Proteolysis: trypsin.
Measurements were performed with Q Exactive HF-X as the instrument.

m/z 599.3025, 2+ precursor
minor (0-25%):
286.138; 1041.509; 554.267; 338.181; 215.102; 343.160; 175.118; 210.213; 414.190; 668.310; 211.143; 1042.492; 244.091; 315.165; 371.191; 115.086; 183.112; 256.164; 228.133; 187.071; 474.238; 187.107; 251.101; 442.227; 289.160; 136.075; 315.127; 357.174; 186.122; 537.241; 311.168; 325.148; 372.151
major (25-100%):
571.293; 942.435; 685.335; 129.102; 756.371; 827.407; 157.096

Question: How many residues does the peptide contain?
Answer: Peptide length = 12 residues.

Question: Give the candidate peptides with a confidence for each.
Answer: GVVDAANPANNR (prob. 0.99)

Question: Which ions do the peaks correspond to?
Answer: 175.118 -> y1+ | 289.160 -> y2+ | 474.238 -> y4+ | 571.293 -> y5+ | 685.335 -> y6+ | 756.371 -> y7+ | 827.407 -> y8+ | 942.435 -> y9+ | 1041.509 -> y10+ | 157.096 -> b2+ | 256.164 -> b3+ | 371.191 -> b4+ | 442.227 -> b5+ | 554.267 -> y5-NH3+ | 668.310 -> y6-NH3+ | 129.102 -> a2+ | 187.071 -> int. DA | 187.107 -> int. VD-CO | 215.102 -> int. VD | 286.138 -> int. VDA | 357.174 -> int. VDAA | 372.151 -> int. DAAN

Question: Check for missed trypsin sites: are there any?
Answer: No missed sites.